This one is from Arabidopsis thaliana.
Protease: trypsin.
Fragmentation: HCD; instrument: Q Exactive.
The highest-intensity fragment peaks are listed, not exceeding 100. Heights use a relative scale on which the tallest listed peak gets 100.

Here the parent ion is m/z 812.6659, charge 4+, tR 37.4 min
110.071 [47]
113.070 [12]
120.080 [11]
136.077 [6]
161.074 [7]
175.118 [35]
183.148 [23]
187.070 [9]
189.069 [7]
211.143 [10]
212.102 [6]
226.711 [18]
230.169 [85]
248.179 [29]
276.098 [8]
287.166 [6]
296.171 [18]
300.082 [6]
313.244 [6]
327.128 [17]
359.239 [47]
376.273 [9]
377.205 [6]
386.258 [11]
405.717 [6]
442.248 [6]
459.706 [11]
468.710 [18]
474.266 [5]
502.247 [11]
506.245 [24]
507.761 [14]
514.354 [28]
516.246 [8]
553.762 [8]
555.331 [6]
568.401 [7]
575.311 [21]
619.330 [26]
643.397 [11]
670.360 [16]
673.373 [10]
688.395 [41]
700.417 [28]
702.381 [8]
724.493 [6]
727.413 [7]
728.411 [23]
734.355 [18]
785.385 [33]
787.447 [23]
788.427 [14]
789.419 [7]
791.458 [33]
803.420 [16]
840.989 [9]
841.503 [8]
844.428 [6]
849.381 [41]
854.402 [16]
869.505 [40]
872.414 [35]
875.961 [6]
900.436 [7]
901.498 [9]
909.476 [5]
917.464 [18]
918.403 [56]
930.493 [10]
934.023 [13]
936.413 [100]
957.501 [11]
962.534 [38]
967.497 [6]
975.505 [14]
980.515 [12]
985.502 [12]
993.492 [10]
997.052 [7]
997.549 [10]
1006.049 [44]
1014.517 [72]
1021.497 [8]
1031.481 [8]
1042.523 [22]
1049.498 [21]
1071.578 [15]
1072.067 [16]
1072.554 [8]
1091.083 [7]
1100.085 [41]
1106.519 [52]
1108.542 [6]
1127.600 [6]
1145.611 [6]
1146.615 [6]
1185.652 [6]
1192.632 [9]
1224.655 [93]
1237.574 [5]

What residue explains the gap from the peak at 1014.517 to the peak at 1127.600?
Measured gap 113.083 versus residue mass 113.084: a match to leucine or isoleucine (L/I).

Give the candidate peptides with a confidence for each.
{"(+229.16)-M(+15.99)EIDDSIGMSGEGVK(+229.16)PLPNDITDALR": 0.99}

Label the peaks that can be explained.
GM-CO internal 161.074; y1 175.118; PL-CO internal 183.148; GE internal 187.070; GM internal 189.069; PL internal 211.143; PN internal 212.102; cleaved tag 230.169; GMS internal 276.098; PND internal 327.128; y3 359.239; b1 377.205; b2-CH4SO 442.248; y4 474.266; b2 506.245; y9++ 507.761; GVK(+229.16) internal 514.354; b3-CH4SO 555.331; K(+229.16)PL internal 568.401; y5 575.311; b3 619.330; EGVK(+229.16) internal 643.397; b4-CH4SO 670.360; y6 688.395; b4 734.355; b5-CH4SO 785.385; y12++ 791.458; y7 803.420; y13++ 840.989; y13++ 13C 841.503; b5 849.381; y14++ 869.505; b6-CH4SO 872.414; y8-NH3 900.436; y8 917.464; b6-H2O 918.403; y15++ 934.023; b6 936.413; y16++ 962.534; b7-CH4SO 985.502; y17-H2O++ 997.052; y17-H2O++ 13C 997.549; y17++ 1006.049; y9 1014.517; a7 1021.497; b7-H2O 1031.481; b8-CH4SO 1042.523; b7 1049.498; y18++ 1071.578; y18++ 13C 1072.067; y18++ 13C2 1072.554; y19-H2O++ 1091.083; y19++ 1100.085; b8 1106.519; y10 1127.600; y11 1224.655